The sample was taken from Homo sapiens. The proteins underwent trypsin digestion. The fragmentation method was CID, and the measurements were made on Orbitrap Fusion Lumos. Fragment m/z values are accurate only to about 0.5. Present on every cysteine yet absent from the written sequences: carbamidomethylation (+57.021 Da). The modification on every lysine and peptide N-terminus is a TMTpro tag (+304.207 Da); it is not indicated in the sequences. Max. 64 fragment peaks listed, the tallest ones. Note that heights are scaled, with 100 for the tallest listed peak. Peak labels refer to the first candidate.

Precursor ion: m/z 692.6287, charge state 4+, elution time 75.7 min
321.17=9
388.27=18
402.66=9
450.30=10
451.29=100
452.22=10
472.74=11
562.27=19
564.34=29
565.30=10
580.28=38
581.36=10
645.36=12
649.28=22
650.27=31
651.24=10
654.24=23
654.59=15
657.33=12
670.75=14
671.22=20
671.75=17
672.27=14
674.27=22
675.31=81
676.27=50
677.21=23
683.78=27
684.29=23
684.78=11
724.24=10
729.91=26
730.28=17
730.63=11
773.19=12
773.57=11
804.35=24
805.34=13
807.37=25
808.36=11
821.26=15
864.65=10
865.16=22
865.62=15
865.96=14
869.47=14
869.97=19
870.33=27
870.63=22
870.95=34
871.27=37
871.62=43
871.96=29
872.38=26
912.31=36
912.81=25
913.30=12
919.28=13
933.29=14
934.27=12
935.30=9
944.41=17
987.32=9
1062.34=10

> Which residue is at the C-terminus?
The residue is lysine (K).

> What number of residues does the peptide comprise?
Residue count: 15.

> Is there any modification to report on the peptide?
No, none.

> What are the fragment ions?
  451.29 y1
  580.28 y2
  807.37 y4
  944.41 y5
  472.74 y5 2+
  562.27 b2
  675.31 b3
  804.35 b4
  912.31 b10 2+
  657.33 b3-H2O
  452.22 y1 M+1
  581.36 y2 M+1
  805.34 b4 M+1
  808.36 y4 M+1

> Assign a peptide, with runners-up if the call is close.
EQLEEEEEAKHNLEK
Match probability: 99%
Other possibilities: n/a